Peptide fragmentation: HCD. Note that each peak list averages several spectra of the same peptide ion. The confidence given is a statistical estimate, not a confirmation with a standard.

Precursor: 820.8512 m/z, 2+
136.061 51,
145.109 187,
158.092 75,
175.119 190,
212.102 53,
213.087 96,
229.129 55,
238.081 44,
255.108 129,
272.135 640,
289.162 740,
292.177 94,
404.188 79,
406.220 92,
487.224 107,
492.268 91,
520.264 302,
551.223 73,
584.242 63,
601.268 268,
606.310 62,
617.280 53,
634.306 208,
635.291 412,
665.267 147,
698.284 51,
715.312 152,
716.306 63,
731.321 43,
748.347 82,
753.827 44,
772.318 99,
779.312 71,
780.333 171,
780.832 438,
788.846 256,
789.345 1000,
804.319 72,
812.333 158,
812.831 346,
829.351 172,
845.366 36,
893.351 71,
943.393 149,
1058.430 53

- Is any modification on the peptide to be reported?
  Yes. Present: an iTRAQ 4-plex tag on the N-terminus and oxidation on M9.

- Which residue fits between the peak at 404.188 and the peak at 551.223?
  Observed difference: 147.035. Matching residue: methionine (M) with oxidation. Residue mass: 147.035.

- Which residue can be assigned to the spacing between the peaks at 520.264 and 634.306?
  The peaks are 114.042 apart, matching asparagine (N) with residue mass 114.043.

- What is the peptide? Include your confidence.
  (+144.10)-FNNNNNNNM(+15.99)DNR
Confidence: 0.99
Lower-ranked matches: none

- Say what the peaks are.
  145.109: whole tag, 158.092: y1-NH3, 175.119: y1, 272.135: y2-NH3, 289.162: y2, 292.177: b1, 404.188: y3, 406.220: b2, 487.224: y4-CH4SO, 492.268: a3, 520.264: b3, 551.223: y4, 601.268: y5-CH4SO, 606.310: a4, 617.280: b4-NH3, 634.306: b4, 665.267: y5, 715.312: y6-CH4SO, 716.306: y6-CH4SO M+1, 731.321: b5-NH3, 748.347: b5, 779.312: y6, 788.846: p-CH4SO^2, 812.333: p-NH3^2, 829.351: y7-CH4SO, 845.366: b6-NH3, 893.351: y7, 943.393: y8-CH4SO